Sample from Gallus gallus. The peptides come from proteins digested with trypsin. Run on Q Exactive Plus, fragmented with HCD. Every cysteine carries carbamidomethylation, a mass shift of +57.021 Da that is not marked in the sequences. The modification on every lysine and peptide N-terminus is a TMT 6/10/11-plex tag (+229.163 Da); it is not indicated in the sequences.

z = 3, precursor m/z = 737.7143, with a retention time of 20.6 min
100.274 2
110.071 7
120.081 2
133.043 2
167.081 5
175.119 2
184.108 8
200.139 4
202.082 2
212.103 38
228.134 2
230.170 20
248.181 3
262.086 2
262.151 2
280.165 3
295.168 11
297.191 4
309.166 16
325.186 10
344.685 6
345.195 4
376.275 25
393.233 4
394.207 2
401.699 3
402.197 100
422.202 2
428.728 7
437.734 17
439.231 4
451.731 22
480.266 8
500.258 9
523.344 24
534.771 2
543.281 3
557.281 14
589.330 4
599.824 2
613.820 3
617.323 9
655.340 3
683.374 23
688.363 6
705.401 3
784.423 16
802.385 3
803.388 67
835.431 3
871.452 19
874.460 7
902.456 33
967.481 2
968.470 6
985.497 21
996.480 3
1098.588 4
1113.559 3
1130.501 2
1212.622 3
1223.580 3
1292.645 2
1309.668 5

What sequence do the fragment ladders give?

The precursor m/z of 737.7143 at charge 3+ translates to a neutral mass of 2210.121 Da.

From a start of water plus a proton (19.018), the y ions read from the C-terminal end:
y1 376.275: +357.257 = K(+229.16)
y2 523.344: +147.069 = F
y3 683.374: +160.030 = C(+57.02)
y4 784.423: +101.049 = T
y5 871.452: +87.029 = S
y6 985.497: +114.045 = N
y7 1098.588: +113.091 = L/I
y8 1212.622: +114.034 = N
y9 1309.668: +97.046 = P
Last y -> MH+ (whole peptide): 901.46 = residues left unassigned

b ladder, read from the N-terminal end, beginning with a proton (1.007):
b1 393.233: +392.226 = Y with the terminal +229.16
b2 480.266: +87.033 = S
b3 617.323: +137.057 = H
b4 688.363: +71.040 = A
b5 803.388: +115.025 = D
b6 902.456: +99.068 = V
b8 1113.559: +211.103 = a gap (could be N + P, in either order)

So the match is YSHADVPNINSTCFK, and its mass works out to 2210.120 Da. The mass differences alone cannot distinguish L from I.

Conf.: 0.99
Fragment annotation: 110.071 -> imm(H), 120.081 -> imm(F), 133.043 -> imm(C(cam)), 184.108 -> int PN-CO, 200.139 -> int NI-CO, 202.082 -> int NS, 212.103 -> int PN, 228.134 -> int NI, 230.170 -> cleaved tag, 262.086 -> int TC, 309.166 -> b3(2+), 325.186 -> int PNI, 344.685 -> b4(2+), 376.275 -> y1, 393.233 -> b1, 402.197 -> b5(2+), 439.231 -> int PNIN, 451.731 -> b6(2+), 480.266 -> b2, 500.258 -> b7(2+), 523.344 -> y2, 557.281 -> b8(2+), 589.330 -> a3, 613.820 -> b9(2+), 617.323 -> b3, 655.340 -> y9(2+), 683.374 -> y3, 688.363 -> b4, 784.423 -> y4, 803.388 -> b5, 871.452 -> y5, 874.460 -> a6, 902.456 -> b6, 967.481 -> y6-H2O, 968.470 -> y6-NH3, 985.497 -> y6, 1098.588 -> y7, 1113.559 -> b8, 1212.622 -> y8, 1292.645 -> y9-NH3, 1309.668 -> y9